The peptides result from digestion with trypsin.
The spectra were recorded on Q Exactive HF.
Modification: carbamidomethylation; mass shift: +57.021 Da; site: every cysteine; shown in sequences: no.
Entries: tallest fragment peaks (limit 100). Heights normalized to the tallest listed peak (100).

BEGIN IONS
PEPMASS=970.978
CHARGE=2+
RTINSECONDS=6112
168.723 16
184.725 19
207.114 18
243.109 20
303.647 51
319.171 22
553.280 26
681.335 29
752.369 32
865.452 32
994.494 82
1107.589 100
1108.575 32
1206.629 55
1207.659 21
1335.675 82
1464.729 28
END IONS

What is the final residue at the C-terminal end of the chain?
Arginine (R).

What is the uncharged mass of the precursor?
The value is 1939.941 Da, the product of (m/z − 1.00728) and 2.

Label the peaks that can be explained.
y3 319.171 | y5 553.280 | y6 681.335 | y7 752.369 | y8 865.452 | y9 994.494 | y10 1107.589 | y11 1206.629 | y12 1335.675 | y13 1464.729 | a2 207.114 | internal-NQ 243.109

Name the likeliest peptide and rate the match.
SFNQEEVIELAQAYSGR, probability 90%